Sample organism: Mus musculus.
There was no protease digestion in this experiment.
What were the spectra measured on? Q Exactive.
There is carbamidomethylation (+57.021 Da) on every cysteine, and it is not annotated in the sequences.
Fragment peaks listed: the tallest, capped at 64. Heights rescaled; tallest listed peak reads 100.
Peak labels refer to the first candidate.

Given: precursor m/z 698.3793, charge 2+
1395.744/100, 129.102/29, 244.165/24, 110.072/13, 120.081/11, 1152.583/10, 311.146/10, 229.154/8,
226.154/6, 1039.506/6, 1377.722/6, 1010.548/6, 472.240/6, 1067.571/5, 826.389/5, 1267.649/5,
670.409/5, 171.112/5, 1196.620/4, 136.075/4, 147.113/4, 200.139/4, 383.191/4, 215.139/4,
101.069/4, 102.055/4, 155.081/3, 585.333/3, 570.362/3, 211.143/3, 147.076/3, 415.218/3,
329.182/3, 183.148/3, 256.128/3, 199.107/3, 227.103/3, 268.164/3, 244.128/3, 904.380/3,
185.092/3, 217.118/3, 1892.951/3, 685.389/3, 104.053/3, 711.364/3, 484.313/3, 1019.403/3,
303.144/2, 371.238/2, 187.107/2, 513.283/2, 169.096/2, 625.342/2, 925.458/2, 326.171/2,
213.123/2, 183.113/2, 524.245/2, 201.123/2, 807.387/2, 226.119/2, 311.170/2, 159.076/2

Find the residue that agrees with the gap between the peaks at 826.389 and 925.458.
The spacing of 99.069 matches valine (V), whose residue mass is 99.068.

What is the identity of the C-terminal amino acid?
Lysine, i.e. K.

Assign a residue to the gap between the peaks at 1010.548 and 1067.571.
The match is glycine (G): gap 57.023, residue mass 57.021.

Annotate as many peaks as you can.
prec 1395.74, y1-H2O 129.10, y2 244.17, b11 1152.58, y2-H2O 226.15, b10 1039.51, y9 1010.55, y10 1067.57, b8 826.39, y12 1267.65, y11 1196.62, y1 147.11, b2 200.14, int(GPEV) 383.19, immonium E 102.06, y5 570.36, b3 329.18, y6 685.39, b7 711.36, b9 925.46, int(PEV) 326.17, b2-NH3 183.11, b3-H2O 311.17

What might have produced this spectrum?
{"KAEGPEVDVNLPK": "99%"}

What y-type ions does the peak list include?
y1, y2, y5, y6, y9, y10, y11 and y12.

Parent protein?
AHNAK nucleoprotein (Ahnak, E9Q616), residues 762 to 774.